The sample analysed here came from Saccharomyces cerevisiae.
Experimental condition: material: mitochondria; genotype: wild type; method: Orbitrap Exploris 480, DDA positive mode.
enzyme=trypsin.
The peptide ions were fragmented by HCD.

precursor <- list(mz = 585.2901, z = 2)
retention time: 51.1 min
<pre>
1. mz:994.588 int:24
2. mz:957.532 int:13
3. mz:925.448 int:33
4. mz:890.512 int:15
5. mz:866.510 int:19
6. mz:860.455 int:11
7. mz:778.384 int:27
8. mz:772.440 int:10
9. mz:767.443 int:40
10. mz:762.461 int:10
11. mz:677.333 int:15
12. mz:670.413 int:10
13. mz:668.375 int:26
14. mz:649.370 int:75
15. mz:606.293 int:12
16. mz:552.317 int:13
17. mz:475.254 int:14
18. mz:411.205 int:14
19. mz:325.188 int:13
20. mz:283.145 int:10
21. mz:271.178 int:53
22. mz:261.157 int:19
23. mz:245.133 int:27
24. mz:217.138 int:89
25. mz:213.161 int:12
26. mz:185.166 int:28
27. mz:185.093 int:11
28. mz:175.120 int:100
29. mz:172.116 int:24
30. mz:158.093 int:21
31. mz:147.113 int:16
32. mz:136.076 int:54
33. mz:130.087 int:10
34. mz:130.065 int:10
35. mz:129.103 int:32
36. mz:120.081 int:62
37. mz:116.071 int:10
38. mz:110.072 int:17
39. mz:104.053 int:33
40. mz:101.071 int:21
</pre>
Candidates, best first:
- MLFTAMDVNK (very high)
Mods: none
Error: +3.1 ppm
Share of listed intensity explained: 37%
Source protein: Truncated non-functional calcium-binding mitochondrial carrier SAL1-1 (SAL1, D6W196)
Species: Saccharomyces cerevisiae
Explained peaks: a2+ at 217.138; imm(F) at 120.081; imm(M) at 104.053; y8+ at 925.448; y1-H2O+ at 129.103; b2+ at 245.133; y7+ at 778.384; y2+ at 261.157; y1+ at 147.113; y6+ at 677.333; y4+ at 475.254; y5+ at 606.293; y1-NH3+ at 130.087